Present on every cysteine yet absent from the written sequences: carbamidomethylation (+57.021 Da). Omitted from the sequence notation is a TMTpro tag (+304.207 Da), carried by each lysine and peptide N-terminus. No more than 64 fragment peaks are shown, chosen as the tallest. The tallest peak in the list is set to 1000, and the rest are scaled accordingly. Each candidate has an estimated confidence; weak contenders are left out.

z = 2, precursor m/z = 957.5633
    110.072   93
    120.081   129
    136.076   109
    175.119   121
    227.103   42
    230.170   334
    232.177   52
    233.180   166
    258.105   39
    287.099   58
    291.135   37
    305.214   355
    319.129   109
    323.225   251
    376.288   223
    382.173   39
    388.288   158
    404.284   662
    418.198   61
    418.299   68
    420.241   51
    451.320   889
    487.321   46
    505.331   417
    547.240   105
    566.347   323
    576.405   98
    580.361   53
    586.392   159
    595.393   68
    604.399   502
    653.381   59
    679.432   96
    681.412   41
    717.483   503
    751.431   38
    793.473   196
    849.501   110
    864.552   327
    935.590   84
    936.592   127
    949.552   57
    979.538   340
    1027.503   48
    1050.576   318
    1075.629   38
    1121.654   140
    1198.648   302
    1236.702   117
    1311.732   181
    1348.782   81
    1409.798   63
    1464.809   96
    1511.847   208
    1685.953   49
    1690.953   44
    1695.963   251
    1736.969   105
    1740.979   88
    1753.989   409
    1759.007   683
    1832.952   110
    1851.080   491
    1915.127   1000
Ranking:
1) VTVLFAGQ(deam)NIDK (prob. 0.98)
Mods: deamidation on Q8 | Molecular formula: C75[13C]14H146N16[15N]4O25 | Theoretical neutral mass: 1913.1119 Da | Mass error: +0.1 ppm | Intensity explained: 47% | Protein's organism: Python bivittatus | Order taken from the database: G7-Q8
Identified fragments: {"451.320": "y1", "566.347": "y2", "679.432": "y3", "793.473": "y4", "979.538": "y6", "1050.576": "y7", "1409.798": "y10", "404.284": "b1", "505.331": "b2", "604.399": "b3", "717.483": "b4", "864.552": "b5", "935.590": "b6", "1121.654": "b8", "1348.782": "b10", "487.321": "b2-H2O", "586.392": "b3-H2O", "376.288": "a1", "576.405": "a3", "120.081": "Imm-F", "305.214": "tag ion"}

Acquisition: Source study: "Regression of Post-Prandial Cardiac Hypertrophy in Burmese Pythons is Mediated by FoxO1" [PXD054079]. The sample under study is from Python bivittatus. The sample: material: heart ventricle tissue; mixed: pooled feeding timepoints (TMT multiplex). The enzyme used for digestion was trypsin. The instrument used was Q Exactive HF-X. The software merged each recognised isotope cluster into one peak at charge 1.